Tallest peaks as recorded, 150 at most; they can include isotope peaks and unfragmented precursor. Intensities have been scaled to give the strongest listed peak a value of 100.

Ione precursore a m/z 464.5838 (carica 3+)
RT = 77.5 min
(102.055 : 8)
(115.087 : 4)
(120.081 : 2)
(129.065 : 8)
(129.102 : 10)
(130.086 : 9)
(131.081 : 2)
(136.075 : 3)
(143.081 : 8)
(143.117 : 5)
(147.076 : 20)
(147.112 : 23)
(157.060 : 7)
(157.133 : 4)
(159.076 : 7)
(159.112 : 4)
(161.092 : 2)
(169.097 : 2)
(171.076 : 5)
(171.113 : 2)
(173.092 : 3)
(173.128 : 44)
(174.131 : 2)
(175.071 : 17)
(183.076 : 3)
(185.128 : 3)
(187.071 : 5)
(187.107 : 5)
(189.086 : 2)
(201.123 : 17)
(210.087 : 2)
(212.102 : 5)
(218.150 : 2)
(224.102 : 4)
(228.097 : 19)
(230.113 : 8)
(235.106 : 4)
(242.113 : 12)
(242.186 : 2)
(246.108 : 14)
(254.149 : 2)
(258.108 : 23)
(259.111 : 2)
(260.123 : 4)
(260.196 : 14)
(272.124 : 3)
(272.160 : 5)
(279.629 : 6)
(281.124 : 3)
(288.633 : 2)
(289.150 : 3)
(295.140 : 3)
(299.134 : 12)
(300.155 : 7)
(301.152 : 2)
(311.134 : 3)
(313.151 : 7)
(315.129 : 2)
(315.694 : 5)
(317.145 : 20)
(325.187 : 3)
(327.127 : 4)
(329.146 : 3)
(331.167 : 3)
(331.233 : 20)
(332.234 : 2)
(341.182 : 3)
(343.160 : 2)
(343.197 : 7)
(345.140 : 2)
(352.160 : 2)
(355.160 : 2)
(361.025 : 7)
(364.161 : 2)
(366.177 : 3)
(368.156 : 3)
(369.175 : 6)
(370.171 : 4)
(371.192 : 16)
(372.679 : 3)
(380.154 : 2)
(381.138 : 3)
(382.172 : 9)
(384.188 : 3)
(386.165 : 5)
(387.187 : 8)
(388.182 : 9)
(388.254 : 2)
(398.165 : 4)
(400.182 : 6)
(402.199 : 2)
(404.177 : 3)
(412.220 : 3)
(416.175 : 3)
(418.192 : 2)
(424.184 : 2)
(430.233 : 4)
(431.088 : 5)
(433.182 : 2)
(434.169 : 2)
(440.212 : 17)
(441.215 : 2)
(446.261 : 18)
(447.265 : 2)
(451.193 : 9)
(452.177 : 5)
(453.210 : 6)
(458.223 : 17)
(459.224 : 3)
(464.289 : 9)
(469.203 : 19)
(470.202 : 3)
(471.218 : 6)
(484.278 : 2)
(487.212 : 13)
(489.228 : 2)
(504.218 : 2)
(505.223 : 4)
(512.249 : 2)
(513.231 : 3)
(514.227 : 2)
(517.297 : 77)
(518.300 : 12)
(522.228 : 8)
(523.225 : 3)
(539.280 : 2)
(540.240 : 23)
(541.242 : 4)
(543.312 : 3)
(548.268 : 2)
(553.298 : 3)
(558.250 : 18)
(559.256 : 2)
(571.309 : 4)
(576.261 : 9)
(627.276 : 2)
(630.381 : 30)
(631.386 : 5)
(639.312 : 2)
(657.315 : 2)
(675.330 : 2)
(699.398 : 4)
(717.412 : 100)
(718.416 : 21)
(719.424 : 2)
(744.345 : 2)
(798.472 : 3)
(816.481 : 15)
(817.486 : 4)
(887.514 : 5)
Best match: SSAASTAVSIADAIK
Confidence in the match: confident, 99%
Not ruled out: none close
Theoretical neutral mass: 1390.7304 Da; Mass error: -0.6 ppm; Cleavages seen: 13 of 14; Residues whose order the peaks leave open: none
Assigned peaks: y7+ at 717.41 | y5+ at 517.30 | internal SI-CO at 173.13 | y6+ at 630.38 | internal ADA at 258.11 | y1+ at 147.11 | y7+ isotope at 718.42 | a2+ at 147.08 | y3+ at 331.23 | b4+ at 317.15 | b3-H2O+ at 228.10 | b7-H2O+ at 558.25 | y4+ at 446.26 | internal SI at 201.12 | b2+ at 175.07 | internal IADA at 371.19 | y8+ at 816.48 | y2+ at 260.20 | b3+ at 246.11 | b6-H2O+ at 487.21 | internal AST-H2O at 242.11 | y5+ isotope at 518.30 | b4-H2O+ at 299.13 | y1-H2O+ at 129.10 | y1-NH3+ at 130.09 | b7+ at 576.26 | internal AA at 143.08 | internal SIAD at 387.19 | internal SAA at 230.11 | internal SA at 159.08 | b2-H2O+ at 157.06 | internal IAD at 300.16 | y6+ isotope at 631.39 | internal TAV at 272.16 | b5-H2O+ at 386.17 | internal VS at 187.11 | internal AV-CO at 143.12 | internal ST-H2O at 171.08 | internal SAA-H2O at 212.10 | y6++ at 315.69 | internal AD at 187.07 | y9+ at 887.51 | b6+ at 505.22 | internal AST at 260.12 | internal AA-CO at 115.09 | internal VS-CO at 159.11 | y7-H2O+ at 699.40 | internal IA-CO at 157.13 | y8+ isotope at 817.49 | internal IA at 185.13 | internal TA at 173.09 | a4+ at 289.15 | y8-H2O+ at 798.47 | b5+ at 404.18 | y2-H2O+ at 242.19 | b7-H2O+ isotope at 559.26 | internal ST at 189.09 | internal VS-H2O at 169.10 | internal SA-CO at 131.08 | y4+ isotope at 447.27 | b9-H2O+ at 744.35 | b8-H2O+ at 657.32 | b8+ at 675.33 | internal AV at 171.11 | y3+ isotope at 332.23 | internal SI-CO isotope at 174.13 | internal ADA isotope at 259.11 | internal TAV-H2O at 254.15 | y7+ 2nd isotope at 719.42 | internal ST-CO at 161.09 | a7+ at 548.27

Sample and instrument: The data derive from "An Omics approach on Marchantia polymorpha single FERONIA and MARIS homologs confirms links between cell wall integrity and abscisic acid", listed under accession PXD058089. Organism of origin: Marchantia polymorpha. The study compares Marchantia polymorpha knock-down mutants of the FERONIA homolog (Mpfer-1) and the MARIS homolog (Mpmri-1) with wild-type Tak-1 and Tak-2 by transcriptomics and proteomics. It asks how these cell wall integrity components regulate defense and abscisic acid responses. Sample details: run type: fraction series; material: thallus with rhizoids; pooled conditions: Tak-1, Tak-2, Mpfer-1, Mpmri-1; extract: strong cation exchange fractionation; fraction: SCX fraction 5. Proteolysis was carried out with trypsin. Note that the data were acquired on Q Exactive Plus with HCD fragmentation.